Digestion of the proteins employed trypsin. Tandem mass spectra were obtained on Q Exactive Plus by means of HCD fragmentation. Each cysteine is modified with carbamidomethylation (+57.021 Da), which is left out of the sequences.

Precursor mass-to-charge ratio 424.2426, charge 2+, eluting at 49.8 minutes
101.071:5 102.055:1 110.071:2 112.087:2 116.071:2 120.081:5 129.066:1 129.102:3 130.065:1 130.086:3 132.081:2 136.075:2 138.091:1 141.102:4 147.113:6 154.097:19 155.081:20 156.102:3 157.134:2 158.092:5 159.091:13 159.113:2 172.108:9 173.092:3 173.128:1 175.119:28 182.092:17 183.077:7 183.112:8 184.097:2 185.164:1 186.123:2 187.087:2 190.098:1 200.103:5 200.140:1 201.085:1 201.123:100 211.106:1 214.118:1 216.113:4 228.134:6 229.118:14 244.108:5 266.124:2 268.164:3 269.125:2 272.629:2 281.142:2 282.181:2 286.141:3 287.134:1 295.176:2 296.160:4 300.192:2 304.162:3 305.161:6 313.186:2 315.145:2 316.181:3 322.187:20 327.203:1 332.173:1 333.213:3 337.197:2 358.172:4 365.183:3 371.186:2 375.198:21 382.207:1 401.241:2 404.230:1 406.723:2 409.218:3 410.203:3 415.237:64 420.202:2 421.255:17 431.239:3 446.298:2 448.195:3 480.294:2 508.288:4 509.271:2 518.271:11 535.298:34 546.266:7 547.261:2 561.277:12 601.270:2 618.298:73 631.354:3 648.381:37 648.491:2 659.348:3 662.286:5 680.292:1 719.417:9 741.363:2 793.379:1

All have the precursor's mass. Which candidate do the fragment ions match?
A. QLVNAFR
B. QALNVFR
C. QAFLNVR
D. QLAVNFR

B

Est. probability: 0.99
Annotation:
- 101.071: a1
- 112.087: immonium R-17
- 120.081: immonium F
- 158.092: y1-17
- 172.108: a2
- 175.119: y1
- 182.092: b2-18
- 183.077: b2-17
- 186.123: int. NV-28
- 200.103: b2
- 200.140: int. LN-28
- 214.118: int. NV
- 228.134: int. LN
- 295.176: b3-18
- 296.160: b3-17
- 305.161: y2-17
- 313.186: b3
- 316.181: y5-17(2+)
- 322.187: y2
- 327.203: int. LNV
- 404.230: y3-17
- 409.218: b4-18
- 410.203: b4-17
- 415.237: p-18(2+)
- 421.255: y3
- 508.288: b5-18
- 509.271: b5-17
- 518.271: y4-17
- 535.298: y4
- 631.354: y5-17
- 648.381: y5
- 719.417: y6
Probably co-isolated: DLGWAER, 2+, precursor 423.71. Ions: b2 229.118, b3 286.141, y2 304.162, y3 375.198, y4 561.277, y5 618.298